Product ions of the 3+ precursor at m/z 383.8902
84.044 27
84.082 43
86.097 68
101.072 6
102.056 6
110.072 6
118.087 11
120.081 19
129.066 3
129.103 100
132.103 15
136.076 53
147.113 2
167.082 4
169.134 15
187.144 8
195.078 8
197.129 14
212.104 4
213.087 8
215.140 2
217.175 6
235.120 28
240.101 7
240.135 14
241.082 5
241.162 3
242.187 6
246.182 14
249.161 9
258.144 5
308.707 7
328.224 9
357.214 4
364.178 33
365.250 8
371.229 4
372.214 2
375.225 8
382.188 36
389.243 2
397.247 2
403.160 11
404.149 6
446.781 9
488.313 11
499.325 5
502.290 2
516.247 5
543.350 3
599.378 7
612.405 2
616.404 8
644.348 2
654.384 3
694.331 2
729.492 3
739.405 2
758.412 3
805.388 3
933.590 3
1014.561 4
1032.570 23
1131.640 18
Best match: QEYLKIEKV
Posterior probability: 0.99
Calculated monoisotopic mass: 1148.6441 Da | Intensity explained: 48% | Bonds covered: 7 of 8 | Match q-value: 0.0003 | Protein: Protein SAAL1 (SAAL1, Q96ER3) | Residues: 340-348 | Residues the ladder does not order: Q1-E2
Fragment ions:
  84.04 E-H2O immonium
  84.08 K-NH3 immonium
  86.10 L/I immonium
  101.07 a1
  102.06 E immonium
  118.09 y1
  136.08 Y immonium
  240.10 b2-H2O
  241.08 b2-NH3
  246.18 y2
  308.71 y5²⁺
  357.21 y3-H2O
  365.25 y6²⁺
  371.23 internal KIE
  375.23 y3
  403.16 b3-H2O
  404.15 b3-NH3
  446.78 y7²⁺
  488.31 y4
  499.33 internal KIEK
  502.29 y8-H2O²⁺
  516.25 b4-H2O
  599.38 y5-NH3
  616.40 y5
  644.35 b5-H2O
  729.49 y6
  758.41 b6-NH3
  1014.56 b8-H2O
  1032.57 b8

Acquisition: The sample analysed here came from Homo sapiens. No protease was added before measurement. The experiment used orbitrap as its mass spectrometer.